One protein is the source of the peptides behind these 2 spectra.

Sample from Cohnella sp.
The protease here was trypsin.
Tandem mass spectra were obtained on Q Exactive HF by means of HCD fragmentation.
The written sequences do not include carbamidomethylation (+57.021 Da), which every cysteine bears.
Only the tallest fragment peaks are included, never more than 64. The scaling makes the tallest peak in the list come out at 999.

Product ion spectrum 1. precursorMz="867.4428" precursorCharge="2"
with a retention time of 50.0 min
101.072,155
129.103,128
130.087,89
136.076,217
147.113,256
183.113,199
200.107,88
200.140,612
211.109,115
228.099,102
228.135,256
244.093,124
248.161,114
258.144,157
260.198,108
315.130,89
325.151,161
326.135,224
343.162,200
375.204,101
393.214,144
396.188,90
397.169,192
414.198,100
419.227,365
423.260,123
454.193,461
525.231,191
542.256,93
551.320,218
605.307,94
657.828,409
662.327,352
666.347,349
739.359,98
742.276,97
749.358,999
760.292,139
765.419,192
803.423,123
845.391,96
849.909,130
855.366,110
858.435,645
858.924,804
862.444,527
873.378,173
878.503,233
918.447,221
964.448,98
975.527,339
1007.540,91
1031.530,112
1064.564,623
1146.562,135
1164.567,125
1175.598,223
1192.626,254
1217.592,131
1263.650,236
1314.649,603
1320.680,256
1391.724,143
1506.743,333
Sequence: QVDAGAQGELVDQYLK, probability 0.99
Fragment matches: a1 at 101.072; y1-H2O at 129.103; y1-NH3 at 130.087; imm. Y at 136.076; y1 at 147.113; a2 at 200.140; b2-NH3 at 211.109; b2 at 228.135; internal-DQ at 244.093; y2 at 260.198; internal-QGE at 315.130; b3-H2O at 325.151; b3-NH3 at 326.135; b3 at 343.162; b4-H2O at 396.188; b4-NH3 at 397.169; b4 at 414.198; y3 at 423.260; b5-NH3 at 454.193; b6-NH3 at 525.231; b6 at 542.256; y4 at 551.320; y5 at 666.347; y6 at 765.419; y15²⁺ at 803.423; prec-H2O²⁺ at 858.435; prec-NH3²⁺ at 858.924; y7 at 878.503; y8 at 1007.540; y9 at 1064.564; y10-NH3 at 1175.598; y10 at 1192.626; y11 at 1263.650; y12 at 1320.680; y13 at 1391.724; y14 at 1506.743

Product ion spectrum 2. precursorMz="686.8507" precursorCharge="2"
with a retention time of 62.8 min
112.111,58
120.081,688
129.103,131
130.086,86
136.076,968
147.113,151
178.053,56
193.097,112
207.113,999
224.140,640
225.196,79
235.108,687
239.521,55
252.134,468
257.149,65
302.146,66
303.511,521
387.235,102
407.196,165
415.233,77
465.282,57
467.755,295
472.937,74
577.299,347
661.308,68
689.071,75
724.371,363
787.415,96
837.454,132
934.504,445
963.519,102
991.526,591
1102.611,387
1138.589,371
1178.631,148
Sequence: YAFGPLFGIMEK, probability 0.99
Fragment matches: imm. F at 120.081; y1-H2O at 129.103; y1-NH3 at 130.086; imm. Y at 136.076; y1 at 147.113; a2 at 207.113; b2 at 235.108; y3 at 407.196; internal-FGPL at 415.233; y8²⁺ at 467.755; y5 at 577.299; y6 at 724.371; y7 at 837.454; y8 at 934.504; y9 at 991.526; y10 at 1138.589

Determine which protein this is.
ATP synthase subunit b (atpF, A0ABT6TVM2, Cohnella hashimotonis).

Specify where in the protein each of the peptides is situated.
YAFGPLFGIMEK (25-36), QVDAGAQGELVDQYLK (140-155).

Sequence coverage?
They cover 28 of 161 residues (17%).